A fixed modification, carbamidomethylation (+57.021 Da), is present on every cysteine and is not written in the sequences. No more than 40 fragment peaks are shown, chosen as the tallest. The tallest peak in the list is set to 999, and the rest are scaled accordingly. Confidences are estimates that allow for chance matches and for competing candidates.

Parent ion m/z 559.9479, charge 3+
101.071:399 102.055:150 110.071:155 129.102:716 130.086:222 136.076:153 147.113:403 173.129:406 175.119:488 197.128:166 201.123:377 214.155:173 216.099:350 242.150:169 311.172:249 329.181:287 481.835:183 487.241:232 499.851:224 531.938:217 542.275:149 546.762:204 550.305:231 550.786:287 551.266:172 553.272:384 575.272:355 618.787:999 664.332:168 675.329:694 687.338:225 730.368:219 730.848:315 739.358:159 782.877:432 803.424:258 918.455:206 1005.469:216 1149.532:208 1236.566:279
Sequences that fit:
* LSQLSGSSDGDNELKK (very high, 99%)
Modifications: none
Formula: C68H116N20O29
Theoretical neutral mass: 1676.8217 Da
Source protein: Protein FAM83E (FAM83E, Q2M2I3)
Protein positions: 380-395
Residues whose order the peaks leave open: G10-K15
Marked peaks:
101.071  imm(Q)
102.055  imm(E)
129.102  y1-H2O
130.086  y1-NH3
147.113  y1
173.129  a2
201.123  b2
214.155  int. QL-CO
216.099  int. SQ
242.150  int. QL
311.172  b3-H2O
329.181  b3
546.762  y10²⁺
575.272  y11²⁺
618.787  y12²⁺
675.329  y13²⁺
730.848  y14-NH3²⁺
739.358  y14²⁺
782.877  y15²⁺
803.424  y7
918.455  y8
1149.532  y11
1236.566  y12

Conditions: Material from Homo sapiens was analysed. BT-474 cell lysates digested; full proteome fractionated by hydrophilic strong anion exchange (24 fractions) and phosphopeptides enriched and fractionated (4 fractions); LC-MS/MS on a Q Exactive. The sample: material: cultured breast cancer cells. The proteins were cleaved with trypsin. Fragmentation was carried out by HCD.